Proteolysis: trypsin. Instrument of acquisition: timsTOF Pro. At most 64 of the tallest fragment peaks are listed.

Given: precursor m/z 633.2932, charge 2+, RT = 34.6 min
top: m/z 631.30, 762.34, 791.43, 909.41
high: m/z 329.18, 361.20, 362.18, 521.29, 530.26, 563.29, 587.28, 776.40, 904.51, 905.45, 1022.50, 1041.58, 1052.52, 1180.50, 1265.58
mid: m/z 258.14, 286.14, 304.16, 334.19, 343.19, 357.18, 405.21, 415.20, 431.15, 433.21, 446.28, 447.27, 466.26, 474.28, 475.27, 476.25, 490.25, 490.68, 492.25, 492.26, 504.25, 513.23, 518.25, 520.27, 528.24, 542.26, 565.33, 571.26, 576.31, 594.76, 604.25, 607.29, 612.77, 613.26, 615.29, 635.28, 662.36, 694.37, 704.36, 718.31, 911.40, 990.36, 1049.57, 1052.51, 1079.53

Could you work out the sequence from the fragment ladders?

With m/z 633.2932 and charge 2+, the precursor has a neutral mass of 1264.572 Da.

y-ion ladder, read starting at the C-terminus, from H2O plus a proton (19.018):
y2 304.16: +285.14 = a gap that fits E + R, or V + W (order open)
y3 433.21: +129.05 = E
y4 530.26: +97.05 = P
y5 631.30: +101.04 = T
y6 762.34: +131.04 = M
y7 909.41: +147.07 = F
y8 1022.50: +113.09 = L/I
y9 1079.53: +57.03 = G
Intact peptide (MH+) less the final y ion: 186.05 = a gap that fits A + D, or E + G (order open)

b series read N-terminus first; origin at a proton (1.007):
b ion 357.18: +356.17 = a gap that this step does not resolve
b ion 504.25: +147.07 = F
b ion 635.28: +131.03 = M

These steps get as far as [186.05]GLFMTPE[285.14], leaving the gaps open. L is written for L/I.

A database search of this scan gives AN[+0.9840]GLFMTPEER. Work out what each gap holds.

Gap 186.05 -> AN[+0.9840] (186.064)
Gap 285.14 -> ER (285.144)
Peptide mass: 1264.576 Da (calculated).

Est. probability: 0.98
Identified fragments:
| m/z | ion |
|---|---|
| 304.16 | y2 +ER |
| 433.21 | y3 +E |
| 530.26 | y4 +P |
| 631.30 | y5 +T |
| 762.34 | y6 +M |
| 909.41 | y7 +F |
| 1022.50 | y8 +L |
| 1079.53 | y9 +G |
| 357.18 | b4 |
| 504.25 | b5 +F |
| 635.28 | b6 +M |
| 415.20 | y3-H2O |
| 513.23 | y4-NH3 |
| 718.31 | b7-H2O |
| 329.18 | a4 |
| 476.25 | a5 |
| 607.29 | a6 |
| 1265.58 | parent |
| 286.14 | int N[+0.9840]GL |